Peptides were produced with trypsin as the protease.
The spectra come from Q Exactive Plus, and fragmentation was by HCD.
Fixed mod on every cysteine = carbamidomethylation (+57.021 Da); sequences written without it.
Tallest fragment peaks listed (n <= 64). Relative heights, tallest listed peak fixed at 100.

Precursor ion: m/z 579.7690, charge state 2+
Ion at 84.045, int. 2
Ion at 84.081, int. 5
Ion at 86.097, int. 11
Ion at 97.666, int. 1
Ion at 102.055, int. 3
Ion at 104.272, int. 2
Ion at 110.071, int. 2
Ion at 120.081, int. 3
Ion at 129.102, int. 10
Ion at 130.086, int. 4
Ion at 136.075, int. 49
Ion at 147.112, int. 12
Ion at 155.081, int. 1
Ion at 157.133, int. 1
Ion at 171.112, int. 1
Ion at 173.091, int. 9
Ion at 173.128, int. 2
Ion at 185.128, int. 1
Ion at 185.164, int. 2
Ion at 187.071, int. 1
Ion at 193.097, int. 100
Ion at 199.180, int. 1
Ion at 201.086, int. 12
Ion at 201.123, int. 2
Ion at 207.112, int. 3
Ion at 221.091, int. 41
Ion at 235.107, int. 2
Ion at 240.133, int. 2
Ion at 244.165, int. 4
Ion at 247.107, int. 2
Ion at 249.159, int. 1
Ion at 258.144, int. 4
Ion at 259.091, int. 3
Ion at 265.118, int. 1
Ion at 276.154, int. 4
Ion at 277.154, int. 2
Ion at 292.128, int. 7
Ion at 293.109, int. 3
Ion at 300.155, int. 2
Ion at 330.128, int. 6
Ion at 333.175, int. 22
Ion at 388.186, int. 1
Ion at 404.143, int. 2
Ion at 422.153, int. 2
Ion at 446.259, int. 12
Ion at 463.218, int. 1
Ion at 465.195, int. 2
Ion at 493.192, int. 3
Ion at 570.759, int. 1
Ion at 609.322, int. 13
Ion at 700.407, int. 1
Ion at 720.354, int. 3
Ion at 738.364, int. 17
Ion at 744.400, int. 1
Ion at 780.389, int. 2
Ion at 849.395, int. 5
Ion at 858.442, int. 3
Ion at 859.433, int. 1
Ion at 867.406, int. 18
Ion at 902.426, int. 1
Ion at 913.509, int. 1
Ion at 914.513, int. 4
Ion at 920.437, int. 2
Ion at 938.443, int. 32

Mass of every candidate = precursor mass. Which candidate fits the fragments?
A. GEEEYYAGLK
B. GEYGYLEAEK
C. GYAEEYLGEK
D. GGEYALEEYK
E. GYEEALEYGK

C
The b and y ions that match come to 2 for A, 3 for B, 10 for C, 1 for D and 4 for E.

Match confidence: 99%
Marked peaks: 84.045 [E-H2O immonium] | 84.081 [K-NH3 immonium] | 86.097 [L/I immonium] | 102.055 [E immonium] | 129.102 [y1-H2O] | 130.086 [y1-NH3] | 136.075 [Y immonium] | 147.112 [y1] | 171.112 [internal LG] | 173.091 [internal AE-CO] | 187.071 [internal GE] | 193.097 [a2] | 201.086 [internal AE] | 207.112 [internal YA-CO] | 221.091 [b2] | 235.107 [internal YA] | 249.159 [internal YL-CO] | 258.144 [y2-H2O] | 259.091 [internal EE] | 276.154 [y2] | 277.154 [internal YL] | 292.128 [b3] | 300.155 [internal LGE] | 330.128 [internal AEE] | 333.175 [y3] | 404.143 [internal EEY-H2O] | 422.153 [internal EEY] | 446.259 [y4] | 463.218 [internal EYLG] | 493.192 [internal YAEE] | 570.759 [p-H2O 2+] | 609.322 [y5] | 720.354 [y6-H2O] | 738.364 [y6] | 849.395 [y7-H2O] | 867.406 [y7] | 920.437 [y8-H2O] | 938.443 [y8]